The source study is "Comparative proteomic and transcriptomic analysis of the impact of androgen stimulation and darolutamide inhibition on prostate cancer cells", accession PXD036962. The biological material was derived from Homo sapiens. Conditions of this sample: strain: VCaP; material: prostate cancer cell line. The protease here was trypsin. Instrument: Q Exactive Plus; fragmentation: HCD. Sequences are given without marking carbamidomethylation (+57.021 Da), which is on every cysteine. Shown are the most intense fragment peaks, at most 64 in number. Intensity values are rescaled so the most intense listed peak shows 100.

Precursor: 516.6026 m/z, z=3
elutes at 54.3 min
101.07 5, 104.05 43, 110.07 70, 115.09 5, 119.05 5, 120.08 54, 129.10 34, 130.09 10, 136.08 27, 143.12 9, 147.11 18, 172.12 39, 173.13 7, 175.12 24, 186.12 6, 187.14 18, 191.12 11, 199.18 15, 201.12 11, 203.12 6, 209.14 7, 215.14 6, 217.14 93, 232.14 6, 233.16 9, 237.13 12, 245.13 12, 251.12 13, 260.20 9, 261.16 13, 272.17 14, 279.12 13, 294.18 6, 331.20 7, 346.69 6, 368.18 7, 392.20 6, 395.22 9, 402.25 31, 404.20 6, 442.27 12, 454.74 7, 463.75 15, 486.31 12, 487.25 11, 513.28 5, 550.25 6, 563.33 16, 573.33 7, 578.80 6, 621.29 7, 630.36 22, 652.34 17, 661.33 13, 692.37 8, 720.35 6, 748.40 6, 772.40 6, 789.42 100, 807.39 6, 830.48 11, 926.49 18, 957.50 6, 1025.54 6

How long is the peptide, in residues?
12 residues.

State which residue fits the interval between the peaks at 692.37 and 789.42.
With a residue mass of 97.05, proline (P) matches the gap of 97.05.

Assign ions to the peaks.
147.11 is y1, 563.33 is y4, 692.37 is y5, 346.69 is y5^2, 789.42 is y6, 395.22 is y6^2, 926.49 is y7, 463.75 is y7^2, 513.28 is y8^2, 578.80 is y9^2, 652.34 is y10^2, 245.13 is b2, 392.20 is b3, 129.10 is y1-H2O, 130.09 is y1-NH3, 772.40 is y6-NH3, 454.74 is y7-H2O^2, 217.14 is a2, 209.14 is internal VH-CO, 233.16 is internal LF-CO, 237.13 is internal VH, 251.12 is internal FM-CO, 261.16 is internal LF, 279.12 is internal FM, 368.18 is internal MVH, 104.05 is imm(M), 110.07 is imm(H), 120.08 is imm(F), 136.08 is imm(Y)

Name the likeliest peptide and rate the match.
MLFMVHPEYRPK
Certainty: near certain, 99%

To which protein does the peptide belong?
Casein kinase II subunit beta (CSNK2B, P67870), residues 166 to 177.

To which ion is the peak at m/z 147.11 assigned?
m/z: 147.11 | Ion: y1 | Description: the last residue (K), charge 1+

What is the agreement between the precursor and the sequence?
The m/z calculates to 516.6002, so the error is +4.6 ppm.

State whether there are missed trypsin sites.
Missed cleavages: none.